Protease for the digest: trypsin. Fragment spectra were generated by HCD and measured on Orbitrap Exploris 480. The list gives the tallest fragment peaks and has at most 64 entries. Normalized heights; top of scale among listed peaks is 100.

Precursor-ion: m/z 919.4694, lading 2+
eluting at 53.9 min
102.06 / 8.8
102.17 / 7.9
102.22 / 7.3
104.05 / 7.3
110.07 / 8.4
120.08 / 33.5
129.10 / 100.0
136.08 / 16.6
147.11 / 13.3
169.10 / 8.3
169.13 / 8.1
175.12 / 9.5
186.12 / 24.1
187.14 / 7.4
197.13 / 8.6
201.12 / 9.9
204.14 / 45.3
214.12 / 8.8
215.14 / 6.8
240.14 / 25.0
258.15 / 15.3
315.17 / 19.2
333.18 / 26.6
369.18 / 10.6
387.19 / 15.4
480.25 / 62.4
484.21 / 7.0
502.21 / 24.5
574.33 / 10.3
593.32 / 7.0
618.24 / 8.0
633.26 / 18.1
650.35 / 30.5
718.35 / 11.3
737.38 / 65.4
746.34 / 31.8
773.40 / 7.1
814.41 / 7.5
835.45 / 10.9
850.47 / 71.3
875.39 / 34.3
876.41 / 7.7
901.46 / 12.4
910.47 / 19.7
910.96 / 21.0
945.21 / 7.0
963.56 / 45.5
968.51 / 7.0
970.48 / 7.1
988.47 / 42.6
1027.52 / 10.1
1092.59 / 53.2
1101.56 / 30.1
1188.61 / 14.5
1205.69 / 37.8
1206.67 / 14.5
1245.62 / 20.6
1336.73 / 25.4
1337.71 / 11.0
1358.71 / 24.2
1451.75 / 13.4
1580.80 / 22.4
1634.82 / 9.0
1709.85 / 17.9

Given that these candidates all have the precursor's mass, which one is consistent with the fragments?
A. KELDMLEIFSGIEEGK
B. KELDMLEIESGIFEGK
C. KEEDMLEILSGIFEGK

Candidate C.

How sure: 99%
Fragment annotation:
102.06: Imm-E
104.05: Imm-M
120.08: Imm-F
129.10: y1-H2O
147.11: y1
186.12: y2-H2O
201.12: int(LS)
204.14: y2
240.14: b2-H2O
258.15: b2
315.17: y3-H2O
333.18: y3
369.18: b3-H2O
387.19: b3
480.25: y4
484.21: b4-H2O
502.21: b4
593.32: y5
633.26: b5
650.35: y6
737.38: y7
746.34: b6
850.47: y8
875.39: b7
910.47: precursor-H2O²⁺
910.96: precursor-NH3²⁺
963.56: y9
988.47: b8
1092.59: y10
1101.56: b9
1205.69: y11
1245.62: b11
1336.73: y12
1358.71: b12
1451.75: y13
1580.80: y14
1634.82: b14
1709.85: y15